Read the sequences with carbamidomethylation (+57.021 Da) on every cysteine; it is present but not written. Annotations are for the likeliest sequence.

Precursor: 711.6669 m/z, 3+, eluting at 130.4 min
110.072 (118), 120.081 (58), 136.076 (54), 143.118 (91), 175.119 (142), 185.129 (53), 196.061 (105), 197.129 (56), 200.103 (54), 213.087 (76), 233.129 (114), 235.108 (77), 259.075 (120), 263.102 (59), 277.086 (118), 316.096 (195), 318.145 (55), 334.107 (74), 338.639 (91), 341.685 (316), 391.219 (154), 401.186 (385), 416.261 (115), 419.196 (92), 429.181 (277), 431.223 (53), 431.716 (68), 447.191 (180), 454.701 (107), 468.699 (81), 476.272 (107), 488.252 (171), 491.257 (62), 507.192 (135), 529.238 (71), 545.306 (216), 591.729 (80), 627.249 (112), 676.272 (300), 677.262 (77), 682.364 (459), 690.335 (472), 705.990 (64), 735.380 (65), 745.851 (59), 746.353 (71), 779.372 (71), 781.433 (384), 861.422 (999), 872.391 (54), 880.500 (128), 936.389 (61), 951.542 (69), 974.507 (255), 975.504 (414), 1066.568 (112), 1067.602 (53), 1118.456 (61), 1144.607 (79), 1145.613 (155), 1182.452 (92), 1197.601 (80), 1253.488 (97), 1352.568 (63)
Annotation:
175.119,y1
416.261,y3
545.306,y4
682.364,y5
341.685,y5(2+)
781.433,y6
391.219,y6(2+)
880.500,y7
951.542,y8
476.272,y8(2+)
1066.568,y9
1197.601,y10
529.238,b4
676.272,b5
338.639,b5(2+)
936.389,b7
468.699,b7(2+)
1182.452,b9
591.729,b9(2+)
1253.488,b10
627.249,b10(2+)
1352.568,b11
872.391,b7-CH4SO
1118.456,b9-CH4SO
690.335,precursor-CH4SO(3+)
705.990,precursor-NH3(3+)
507.192,internal-PYMD
110.072,Imm-H
136.076,Imm-Y
Likeliest peptide: DRQEM(ox)PYMDAVVHEIQR
Reliability: firm
Calculated monoisotopic mass: 2131.9779 Da; Precursor error: +0.5 ppm; Matched intensity: 46%; Cleavages seen: 11 of 16; Neutral mass: 2131.979 Da; Residues whose order the peaks leave open: D1-E4, P6-Y7, I15-Q16
Probably mixed in: EM(ox)GIIPSWGGTTR [z=2] - b2 277.086, b3 334.107, b4 447.191, y5 491.257, y8 861.422, y9 974.507, y11 1144.607

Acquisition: Organism of origin: Homo sapiens. Sample conditions: method: Q Exactive, LC-MS/MS. Digestion enzyme: trypsin. The peptide ions were fragmented by HCD.